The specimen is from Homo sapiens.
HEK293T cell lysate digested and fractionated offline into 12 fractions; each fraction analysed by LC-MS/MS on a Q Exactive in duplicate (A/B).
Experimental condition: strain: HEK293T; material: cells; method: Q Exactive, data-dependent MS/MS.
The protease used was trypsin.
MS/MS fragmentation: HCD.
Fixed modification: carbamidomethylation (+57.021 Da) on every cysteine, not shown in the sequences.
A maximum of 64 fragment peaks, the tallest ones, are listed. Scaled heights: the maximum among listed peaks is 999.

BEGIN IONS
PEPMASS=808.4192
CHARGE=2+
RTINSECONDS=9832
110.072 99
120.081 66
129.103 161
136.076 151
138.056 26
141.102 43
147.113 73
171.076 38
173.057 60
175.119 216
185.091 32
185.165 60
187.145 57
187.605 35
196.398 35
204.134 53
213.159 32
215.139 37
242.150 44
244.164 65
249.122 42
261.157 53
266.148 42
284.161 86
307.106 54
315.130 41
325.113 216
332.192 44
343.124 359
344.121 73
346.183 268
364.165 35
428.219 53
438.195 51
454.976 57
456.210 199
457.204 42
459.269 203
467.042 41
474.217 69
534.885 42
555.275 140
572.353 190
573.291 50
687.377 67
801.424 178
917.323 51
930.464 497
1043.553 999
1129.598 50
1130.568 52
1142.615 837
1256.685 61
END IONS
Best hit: GDSTIVIENDIIGNR [99%]
Calculated mass: 1614.8213 Da
Mass error: +1.6 ppm
Matched intensity: 68%
Cleavages seen: 10 of 14
From protein: F-box only protein 10 (FBXO10, Q9UK96)
Location: 811-825
Organism: Homo sapiens
Neutral mass: 1614.824 Da
Order taken from the database: G1-D2, S3-I5, G13-N14
Peak identities: [(175.119, "y1"), (346.183, "y3"), (459.269, "y4"), (572.353, "y5"), (687.377, "y6"), (801.424, "y7"), (930.464, "y8"), (1043.553, "y9"), (1142.615, "y10"), (173.057, "b2"), (474.217, "b5"), (573.291, "b6"), (343.124, "b4-H2O"), (456.210, "b5-H2O"), (555.275, "b6-H2O"), (185.165, "int. IV-CO"), (187.145, "int. TI-CO"), (213.159, "int. IV"), (215.139, "int. TI")]